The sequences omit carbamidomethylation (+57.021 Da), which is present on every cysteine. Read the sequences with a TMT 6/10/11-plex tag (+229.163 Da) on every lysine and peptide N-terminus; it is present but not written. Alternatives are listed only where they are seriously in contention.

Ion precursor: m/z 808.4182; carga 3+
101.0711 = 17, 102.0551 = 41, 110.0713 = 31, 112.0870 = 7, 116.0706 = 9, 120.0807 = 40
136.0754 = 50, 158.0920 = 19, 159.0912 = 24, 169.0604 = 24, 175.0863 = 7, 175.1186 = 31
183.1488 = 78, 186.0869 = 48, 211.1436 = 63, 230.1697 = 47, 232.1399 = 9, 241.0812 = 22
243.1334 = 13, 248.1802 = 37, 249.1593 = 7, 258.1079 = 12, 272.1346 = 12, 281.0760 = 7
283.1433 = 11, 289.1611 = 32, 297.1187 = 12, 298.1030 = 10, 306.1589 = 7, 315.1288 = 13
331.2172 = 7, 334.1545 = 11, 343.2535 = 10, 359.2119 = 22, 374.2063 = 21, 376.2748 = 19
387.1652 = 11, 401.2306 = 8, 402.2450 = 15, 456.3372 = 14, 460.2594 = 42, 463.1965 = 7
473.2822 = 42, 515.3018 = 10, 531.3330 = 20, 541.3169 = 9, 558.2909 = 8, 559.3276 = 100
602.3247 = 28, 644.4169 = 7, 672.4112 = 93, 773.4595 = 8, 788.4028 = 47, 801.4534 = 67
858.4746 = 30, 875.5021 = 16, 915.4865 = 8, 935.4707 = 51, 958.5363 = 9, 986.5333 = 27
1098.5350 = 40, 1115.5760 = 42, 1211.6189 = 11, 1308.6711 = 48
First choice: ETVLEGQEPLYFWEALGGR (99%)
Modified residues: only the fixed ones
Precursor error: -1.8 ppm
Intensity explained: 84%
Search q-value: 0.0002
Precursor neutral mass: 2422.233 Da
Residues whose order the peaks leave open: none
Peak assignments: Imm-Q at 101.0711 | Imm-E at 102.0551 | Imm-R-NH3 at 112.0870 | Imm-F at 120.0807 | Imm-Y at 136.0754 | y_1-NH3+ at 158.0920 | Imm-W at 159.0912 | y_1+ at 175.1186 | internal PL-CO at 183.1488 | internal GQ at 186.0869 | internal PL at 211.1436 | cleaved tag at 230.1697 | y_2+ at 232.1399 | internal LE at 243.1334 | internal QE at 258.1079 | y_3-NH3+ at 272.1346 | y_3+ at 289.1611 | internal EGQ-H2O at 297.1187 | internal FW-CO at 306.1589 | internal EGQ at 315.1288 | a_1+ at 331.2172 | internal FW at 334.1545 | b_1+ at 359.2119 | internal PLY at 374.2063 | internal WEA at 387.1652 | y_4+ at 402.2450 | b_2+ at 460.2594 | internal FWE at 463.1965 | y_5+ at 473.2822 | a_3+ at 531.3330 | b_3-H2O+ at 541.3169 | b_3+ at 559.3276 | y_6+ at 602.3247 | a_4+ at 644.4169 | b_4+ at 672.4112 | a_5+ at 773.4595 | y_7+ at 788.4028 | b_5+ at 801.4534 | b_6+ at 858.4746 | y_8+ at 935.4707 | a_7+ at 958.5363 | b_7+ at 986.5333 | y_9+ at 1098.5350 | b_8+ at 1115.5760 | y_10+ at 1211.6189 | y_11+ at 1308.6711

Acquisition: Organism: Mus musculus. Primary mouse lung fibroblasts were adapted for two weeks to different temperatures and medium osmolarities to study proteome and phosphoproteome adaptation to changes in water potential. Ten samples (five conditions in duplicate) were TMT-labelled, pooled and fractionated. Sample details: material: primary lung fibroblasts; tmt channels: control, hypoosmotic, hyperosmotic, low temperature, high temperature (duplicates) mixed in one run. Enzyme: trypsin. Setup: Q Exactive, HCD.